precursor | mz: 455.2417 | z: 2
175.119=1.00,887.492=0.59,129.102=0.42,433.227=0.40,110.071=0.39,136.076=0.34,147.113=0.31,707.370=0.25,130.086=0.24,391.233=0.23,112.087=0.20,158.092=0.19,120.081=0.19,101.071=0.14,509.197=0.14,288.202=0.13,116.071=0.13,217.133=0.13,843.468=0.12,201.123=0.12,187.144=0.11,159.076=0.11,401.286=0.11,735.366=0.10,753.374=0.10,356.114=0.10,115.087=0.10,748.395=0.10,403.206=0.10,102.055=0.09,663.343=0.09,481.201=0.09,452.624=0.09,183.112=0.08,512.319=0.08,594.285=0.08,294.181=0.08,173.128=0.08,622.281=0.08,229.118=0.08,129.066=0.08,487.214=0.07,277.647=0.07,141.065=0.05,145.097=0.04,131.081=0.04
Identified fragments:
175.119: y(1)
288.202: y(2)
401.286: y(3)
159.076: b(2)
509.197: b(5)
622.281: b(6)
735.366: b(7)
158.092: y(1)-NH3
663.343: y(5)-NH3
141.065: b(2)-H2O
131.081: a(2)
481.201: a(5)
594.285: a(6)
707.370: a(7)
101.071: imm(Q)
112.087: imm(R-NH3)
Ranking:
#1 TGAQELLR with a sodium ion in place of a proton (+21.982 Da); the site is not settled 90%
Protein match: Gelsolin (GSN, Q28372)
Location: 565-572
Protein's organism: Equus caballus
Neutral mass: 908.469 Da

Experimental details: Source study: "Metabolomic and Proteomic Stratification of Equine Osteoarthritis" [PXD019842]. Material from Equus caballus was analysed. Sample conditions: material: synovial fluid; extract: ProteoMiner depleted. Protein digestion was performed with trypsin. Data were collected on Q Exactive.